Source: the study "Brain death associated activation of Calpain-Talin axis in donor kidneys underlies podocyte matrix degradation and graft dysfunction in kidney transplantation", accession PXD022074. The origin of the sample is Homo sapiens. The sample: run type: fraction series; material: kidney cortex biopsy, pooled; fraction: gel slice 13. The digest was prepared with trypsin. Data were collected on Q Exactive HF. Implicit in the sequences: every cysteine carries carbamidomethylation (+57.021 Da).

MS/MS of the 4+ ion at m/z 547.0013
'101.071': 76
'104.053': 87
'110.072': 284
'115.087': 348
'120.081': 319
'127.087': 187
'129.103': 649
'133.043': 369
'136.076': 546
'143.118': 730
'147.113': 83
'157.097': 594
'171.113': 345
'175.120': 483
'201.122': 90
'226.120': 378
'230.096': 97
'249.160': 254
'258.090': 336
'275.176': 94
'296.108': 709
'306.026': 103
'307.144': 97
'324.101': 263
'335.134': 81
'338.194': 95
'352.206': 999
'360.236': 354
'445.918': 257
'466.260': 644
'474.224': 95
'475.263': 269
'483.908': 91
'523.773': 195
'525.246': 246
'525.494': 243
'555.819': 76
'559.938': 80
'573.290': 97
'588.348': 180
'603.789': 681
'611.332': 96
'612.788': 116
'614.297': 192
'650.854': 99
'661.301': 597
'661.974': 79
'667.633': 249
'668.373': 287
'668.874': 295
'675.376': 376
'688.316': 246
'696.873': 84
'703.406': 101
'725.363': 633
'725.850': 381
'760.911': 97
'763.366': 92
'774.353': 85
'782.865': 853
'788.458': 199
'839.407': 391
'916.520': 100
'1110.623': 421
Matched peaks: y1 +R at 175.120, y5 at 703.406, y5^2 at 352.206, y7^2 +LD at 466.260, y8^2 +D at 523.773, y9^2 +C at 603.789, y10^2 +D at 661.301, y11^2 +K at 725.363, y11^3 at 483.908, y12^2 +D at 782.865, y13^2 +I at 839.407, y13^3 at 559.938, y14^3 +Y at 614.297, y15^3 +C at 667.633, y16^4 +P at 525.246, y3-NH3 at 474.224, y4-NH3 at 573.290, y12-NH3^2 at 774.353, a2 at 157.097, int. PC-CO at 230.096, int. PC at 258.090, int. CY-CO at 296.108, int. CY at 324.101, imm. C(cam) at 133.043, imm. Y at 136.076, y16^4 13C at 525.494
ID: SPCYIDKDCDLDIVCRR, probability 0.99
Modified residues: only the fixed ones | Molecular formula: C89H145N27O31S3 | Precursor mass error: -0.0 ppm | Matched intensity: 54% | Backbone bonds with an ion: 12 of 16 | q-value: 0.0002 | Protein match: Aldehyde dehydrogenase family 3 member A2 (ALDH3A2, P51648) | Location: 212-228 | Protein's organism: Homo sapiens